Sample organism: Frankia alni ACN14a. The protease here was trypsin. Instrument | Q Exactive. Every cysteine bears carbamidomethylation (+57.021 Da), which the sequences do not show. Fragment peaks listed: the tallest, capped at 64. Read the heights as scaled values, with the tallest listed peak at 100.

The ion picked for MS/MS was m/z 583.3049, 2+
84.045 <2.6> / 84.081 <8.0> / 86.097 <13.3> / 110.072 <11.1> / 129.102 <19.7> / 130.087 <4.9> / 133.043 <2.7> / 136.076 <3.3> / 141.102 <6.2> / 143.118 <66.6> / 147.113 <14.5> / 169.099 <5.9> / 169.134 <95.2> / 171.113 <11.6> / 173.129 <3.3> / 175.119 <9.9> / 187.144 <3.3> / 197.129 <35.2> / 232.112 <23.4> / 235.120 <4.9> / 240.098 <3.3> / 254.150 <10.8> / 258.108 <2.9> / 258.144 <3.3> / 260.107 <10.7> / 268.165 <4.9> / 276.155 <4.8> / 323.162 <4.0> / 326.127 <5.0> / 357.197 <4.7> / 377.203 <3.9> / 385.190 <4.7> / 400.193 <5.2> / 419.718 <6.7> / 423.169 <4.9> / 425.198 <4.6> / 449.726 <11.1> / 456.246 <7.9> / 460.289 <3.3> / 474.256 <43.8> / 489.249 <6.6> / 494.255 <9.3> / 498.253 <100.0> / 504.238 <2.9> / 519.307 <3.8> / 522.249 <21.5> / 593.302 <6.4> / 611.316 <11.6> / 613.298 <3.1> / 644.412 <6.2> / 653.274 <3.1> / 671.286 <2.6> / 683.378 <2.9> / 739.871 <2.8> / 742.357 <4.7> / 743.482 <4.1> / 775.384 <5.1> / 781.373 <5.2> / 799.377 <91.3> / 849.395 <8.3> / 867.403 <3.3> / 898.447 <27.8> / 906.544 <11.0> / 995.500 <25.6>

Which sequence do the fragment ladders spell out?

With a charge of 2+, the precursor at m/z 583.3049 amounts to 1164.595 Da as a neutral molecule.

Beginning at water plus a proton (19.018), read the y ions from the C-terminus:
y1 147.113: +128.095 = K
y2 276.155: +129.042 = E
y3 377.203: +101.048 = T
y4 474.256: +97.053 = P
y5 611.316: +137.060 = H
y6 742.357: +131.041 = M
y7 799.377: +57.020 = G
y8 898.447: +99.070 = V
y9 995.500: +97.053 = P
How far from the last y ion to MH+? 170.10 = a gap that fits A + V, or G + L/I (order open)

b series from the N-terminal end, starting value H+ (1.007):
b2 171.113: +170.106 = a gap that fits A + V, or G + L/I (order open)
b3 268.165: +97.052 = P

So far the sequence reads <170.106>PVGMHPTEK, with masses in place of the unread parts.

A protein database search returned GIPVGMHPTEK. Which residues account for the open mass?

- GI: calculated 170.106, observed 170.106
The whole peptide comes to 1164.596 Da, against 1164.595 measured.

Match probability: 99%
Interpreted peaks: y1 +K = 147.11, y2 +E = 276.16, y3 +T = 377.20, y4 +P = 474.26, y5 +H = 611.32, y6 +M = 742.36, y7 +G = 799.38, y7++ = 400.19, y8 +V = 898.45, y8++ = 449.73, y9 +P = 995.50, y9++ = 498.25, b2 +GI = 171.11, b3 +P = 268.17, y1-H2O = 129.10, y1-NH3 = 130.09, y2-H2O = 258.14, y4-H2O = 456.25, y5-H2O = 593.30, y7-H2O = 781.37, y9-H2O++ = 489.25, a2 = 143.12, int. PV-CO = 169.13, int. PV = 197.13, int. HP = 235.12, int. PVG = 254.15, int. GMH = 326.13, int. PVGM = 385.19, int. VGMH = 425.20, int. PVGMH = 522.25, E-H2O immonium = 84.05, K-NH3 immonium = 84.08, L/I immonium = 86.10, H immonium = 110.07
Probable co-eluting peptide: CVYVAIGQKK, charge 2, m/z 583.32; its peaks: b2 = 260.11, b3 = 423.17, y4 = 460.29, y6 = 644.41, y7 = 743.48, y8 = 906.54